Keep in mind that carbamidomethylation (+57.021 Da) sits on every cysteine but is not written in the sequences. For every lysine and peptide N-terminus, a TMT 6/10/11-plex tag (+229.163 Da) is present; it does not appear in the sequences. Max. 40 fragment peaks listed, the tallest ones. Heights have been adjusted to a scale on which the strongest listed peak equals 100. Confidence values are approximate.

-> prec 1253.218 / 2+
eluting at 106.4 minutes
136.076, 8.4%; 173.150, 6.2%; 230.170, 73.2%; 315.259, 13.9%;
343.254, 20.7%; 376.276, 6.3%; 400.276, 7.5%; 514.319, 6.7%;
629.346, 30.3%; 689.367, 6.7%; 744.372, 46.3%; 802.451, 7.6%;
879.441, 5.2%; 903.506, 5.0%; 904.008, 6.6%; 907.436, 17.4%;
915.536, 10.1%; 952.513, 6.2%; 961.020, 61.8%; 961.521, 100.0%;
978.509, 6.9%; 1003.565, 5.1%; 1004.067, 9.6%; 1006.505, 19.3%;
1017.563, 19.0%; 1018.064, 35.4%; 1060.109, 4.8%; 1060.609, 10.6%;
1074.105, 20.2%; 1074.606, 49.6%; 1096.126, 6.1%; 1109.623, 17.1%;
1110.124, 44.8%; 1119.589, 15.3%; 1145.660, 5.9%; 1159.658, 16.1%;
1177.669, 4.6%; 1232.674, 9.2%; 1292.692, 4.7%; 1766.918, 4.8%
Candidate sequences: {"LGNDDYVLLSEKDILAVVA": "confident, 99%"}
Modifications: only the fixed ones
Elemental formula: C108[13C]8H191N23[15N]2O35
Intensity explained: 86%
Bonds covered: 14 of 18
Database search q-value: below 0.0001
Organism: Synechococcus elongatus
Order not fixed by the main ion series: S10-K12, V17-A19
What each peak is:
136.076, 8.4% <imm(Y)>; 173.150, 6.2% <?>; 230.170, 73.2% <cleaved tag>; 315.259, 13.9% <a1>;
343.254, 20.7% <b1>; 376.276, 6.3% <?>; 400.276, 7.5% <b2>; 514.319, 6.7% <b3>;
629.346, 30.3% <b4>; 689.367, 6.7% <internal SEKD>; 744.372, 46.3% <b5>; 802.451, 7.6% <?>;
879.441, 5.2% <a6>; 903.506, 5.0% <b12^2>; 904.008, 6.6% <b12^2 13C>; 907.436, 17.4% <b6>;
915.536, 10.1% <?>; 952.513, 6.2% <b13-NH3^2>; 961.020, 61.8% <b13^2>; 961.521, 100.0% <b13^2 13C>;
978.509, 6.9% <a7>; 1003.565, 5.1% <?>; 1004.067, 9.6% <?>; 1006.505, 19.3% <b7>;
1017.563, 19.0% <b14^2>; 1018.064, 35.4% <b14^2 13C>; 1060.109, 4.8% <?>; 1060.609, 10.6% <?>;
1074.105, 20.2% <b15^2>; 1074.606, 49.6% <b15^2 13C>; 1096.126, 6.1% <?>; 1109.623, 17.1% <b16^2>;
1110.124, 44.8% <b16^2 13C>; 1119.589, 15.3% <b8>; 1145.660, 5.9% <?>; 1159.658, 16.1% <?>;
1177.669, 4.6% <?>; 1232.674, 9.2% <b9>; 1292.692, 4.7% <?>; 1766.918, 4.8% <?>

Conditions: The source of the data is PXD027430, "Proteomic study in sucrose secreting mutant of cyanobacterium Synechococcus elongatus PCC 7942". In terms of species, the sample is from Synechococcus elongatus PCC 7942 = FACHB-805. Enzyme used for proteolysis: trypsin. The data come from Q Exactive HF.